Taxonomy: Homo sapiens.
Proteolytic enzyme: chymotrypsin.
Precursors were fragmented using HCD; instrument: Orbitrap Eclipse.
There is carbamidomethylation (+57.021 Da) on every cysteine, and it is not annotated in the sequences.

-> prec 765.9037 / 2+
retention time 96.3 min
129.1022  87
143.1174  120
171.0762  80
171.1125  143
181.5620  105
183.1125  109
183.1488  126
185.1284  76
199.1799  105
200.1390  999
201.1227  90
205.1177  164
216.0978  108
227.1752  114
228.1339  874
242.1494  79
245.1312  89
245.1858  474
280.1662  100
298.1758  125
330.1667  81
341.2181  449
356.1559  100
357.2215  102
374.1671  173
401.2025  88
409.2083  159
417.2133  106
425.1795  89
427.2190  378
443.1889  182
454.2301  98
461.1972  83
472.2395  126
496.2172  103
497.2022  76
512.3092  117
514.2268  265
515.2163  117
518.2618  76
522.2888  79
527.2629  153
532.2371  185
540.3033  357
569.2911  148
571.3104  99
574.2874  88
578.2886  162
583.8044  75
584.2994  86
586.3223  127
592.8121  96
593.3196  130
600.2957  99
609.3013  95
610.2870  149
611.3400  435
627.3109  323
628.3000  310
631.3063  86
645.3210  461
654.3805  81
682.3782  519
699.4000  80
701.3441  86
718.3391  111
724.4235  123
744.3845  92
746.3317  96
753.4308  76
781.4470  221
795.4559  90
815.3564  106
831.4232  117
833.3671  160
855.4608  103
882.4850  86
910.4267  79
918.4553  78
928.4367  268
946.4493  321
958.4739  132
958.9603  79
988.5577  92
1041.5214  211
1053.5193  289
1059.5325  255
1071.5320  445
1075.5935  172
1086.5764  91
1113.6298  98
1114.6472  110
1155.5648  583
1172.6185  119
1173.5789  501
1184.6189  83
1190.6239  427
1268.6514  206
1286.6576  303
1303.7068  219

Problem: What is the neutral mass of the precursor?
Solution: The calculation (m/z − 1.00728) × 2 returns 1529.793 Da.

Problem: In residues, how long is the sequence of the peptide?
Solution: 16 residues long.

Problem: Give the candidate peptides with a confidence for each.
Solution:
- ASNTSALPISEIAAVS (99%)

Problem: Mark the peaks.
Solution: b(7) = 645.3210, b(11) = 1071.5320, b(7)-H2O = 627.3109, b(7)-NH3 = 628.3000, b(11)-H2O = 1053.5193, b(6)-H2O = 514.2268, b(6) = 532.2371, b(5)-H2O = 443.1889, b(4) = 374.1671, y(2) = 205.1177, b(9) = 855.4608, b(4)-H2O = 356.1559, y(6)-H2O = 571.3104, b(12) = 1184.6189, b(5) = 461.1972

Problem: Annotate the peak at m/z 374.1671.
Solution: The ion observed at m/z 374.1671 is b(4). It represents the first 4 residues (ASNT), charge 1+.

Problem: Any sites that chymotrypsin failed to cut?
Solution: No missed sites.

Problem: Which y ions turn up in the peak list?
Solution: y2.

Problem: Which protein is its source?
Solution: Trifunctional enzyme subunit alpha, mitochondrial (HADHA, P40939), residues 473 to 488.